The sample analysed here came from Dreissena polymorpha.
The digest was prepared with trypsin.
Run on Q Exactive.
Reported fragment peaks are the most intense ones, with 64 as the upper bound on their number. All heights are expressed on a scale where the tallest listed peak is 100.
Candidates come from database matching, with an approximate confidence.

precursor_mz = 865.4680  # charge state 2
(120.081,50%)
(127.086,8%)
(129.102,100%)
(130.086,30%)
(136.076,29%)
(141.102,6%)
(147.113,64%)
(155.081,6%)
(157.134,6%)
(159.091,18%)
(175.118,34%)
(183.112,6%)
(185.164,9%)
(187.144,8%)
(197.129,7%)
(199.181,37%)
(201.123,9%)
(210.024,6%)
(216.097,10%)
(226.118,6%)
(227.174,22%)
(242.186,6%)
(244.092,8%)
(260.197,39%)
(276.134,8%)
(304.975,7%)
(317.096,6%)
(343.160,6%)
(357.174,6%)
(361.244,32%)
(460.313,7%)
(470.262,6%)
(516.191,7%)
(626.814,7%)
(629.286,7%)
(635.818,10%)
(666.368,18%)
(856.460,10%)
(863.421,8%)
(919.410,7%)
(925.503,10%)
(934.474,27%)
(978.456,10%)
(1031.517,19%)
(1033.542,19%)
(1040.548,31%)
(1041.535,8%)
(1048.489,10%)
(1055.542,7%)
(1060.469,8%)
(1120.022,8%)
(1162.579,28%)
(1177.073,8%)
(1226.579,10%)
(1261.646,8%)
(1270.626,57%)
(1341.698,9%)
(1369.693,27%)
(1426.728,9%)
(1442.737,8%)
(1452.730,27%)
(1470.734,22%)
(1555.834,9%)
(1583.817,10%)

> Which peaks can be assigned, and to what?
147.113 = y1, 260.197 = y2, 361.244 = y3, 460.313 = y4, 666.368 = y12++, 227.174 = b2, 470.262 = b5, 925.503 = b9, 1040.548 = b10, 1270.626 = b12, 635.818 = b12++, 1369.693 = b13, 1470.734 = b14, 1583.817 = b15, 129.102 = y1-H2O, 130.086 = y1-NH3, 242.186 = y2-H2O, 626.814 = b12-H2O++, 1452.730 = b14-H2O, 199.181 = a2, 1341.698 = a13, 1555.834 = a15, 856.460 = p-H2O++, 183.112 = int. VT-H2O, 201.123 = int. VT, 244.092 = int. GDA, 357.174 = int. LGDA

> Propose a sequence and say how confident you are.
#1 LLGDALRADDTEVTLK - 99%